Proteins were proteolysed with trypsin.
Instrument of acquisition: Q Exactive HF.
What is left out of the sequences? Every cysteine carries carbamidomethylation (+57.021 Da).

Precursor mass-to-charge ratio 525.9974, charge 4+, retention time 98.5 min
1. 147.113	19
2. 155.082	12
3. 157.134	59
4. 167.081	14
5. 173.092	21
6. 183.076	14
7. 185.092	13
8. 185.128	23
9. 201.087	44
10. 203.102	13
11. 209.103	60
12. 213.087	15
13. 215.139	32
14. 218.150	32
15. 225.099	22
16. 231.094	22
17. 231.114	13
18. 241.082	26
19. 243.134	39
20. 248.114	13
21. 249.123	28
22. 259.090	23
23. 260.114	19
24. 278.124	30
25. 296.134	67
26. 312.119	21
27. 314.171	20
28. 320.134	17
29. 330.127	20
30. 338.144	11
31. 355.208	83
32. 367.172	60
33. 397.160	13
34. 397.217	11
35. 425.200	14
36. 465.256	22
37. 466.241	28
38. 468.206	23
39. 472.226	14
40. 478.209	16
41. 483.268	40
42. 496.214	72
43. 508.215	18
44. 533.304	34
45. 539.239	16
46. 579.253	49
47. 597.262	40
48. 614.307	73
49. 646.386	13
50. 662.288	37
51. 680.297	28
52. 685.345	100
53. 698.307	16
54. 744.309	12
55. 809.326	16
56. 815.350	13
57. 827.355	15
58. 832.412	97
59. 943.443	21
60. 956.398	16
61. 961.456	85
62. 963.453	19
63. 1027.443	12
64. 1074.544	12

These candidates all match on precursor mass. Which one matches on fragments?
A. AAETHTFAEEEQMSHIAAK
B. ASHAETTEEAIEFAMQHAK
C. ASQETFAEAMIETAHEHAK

The answer is B. The matched b and y ions number 2 for A, 16 for B and 3 for C.

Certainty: confident
Assignments:
| m/z | ion |
|---|---|
| 685.345 | y6 |
| 832.412 | y7 |
| 961.456 | y8 |
| 355.208 | y3 |
| 614.307 | y5 |
| 496.214 | b5 |
| 296.134 | b3 |
| 367.172 | b4 |
| 209.103 | int. HA |
| 157.134 | int. AI-CO |
| 579.253 | b6-H2O |
| 201.087 | int. AE |
| 483.268 | y4 |
| 597.262 | b6 |
| 243.134 | int. IE |
| 215.139 | int. IE-CO |
| 218.150 | y2 |
| 278.124 | b3-H2O |
| 680.297 | b7-H2O |
| 466.241 | y4-NH3 |
| 241.082 | int. EE-H2O |
| 185.128 | int. AI |
| 468.206 | int. AMQH |
| 259.090 | int. EE |
| 225.099 | int. SH |
| 465.256 | y4-H2O |
| 173.092 | int. AE-CO |
| 943.443 | y8-H2O |
| 312.119 | int. EEA-H2O |
| 314.171 | int. EAI |
| 330.127 | int. EEA |
| 147.113 | y1 |
| 320.134 | int. HAE-H2O |
| 478.209 | b5-H2O |
| 956.398 | b9 |
| 698.307 | b7 |
| 827.355 | b8 |
| 183.076 | int. AE-H2O |
| 472.226 | y8-H2O++ |
| 185.092 | int. TT-H2O |
| 203.102 | int. TT |
| 1074.544 | y9 |
| 338.144 | int. HAE |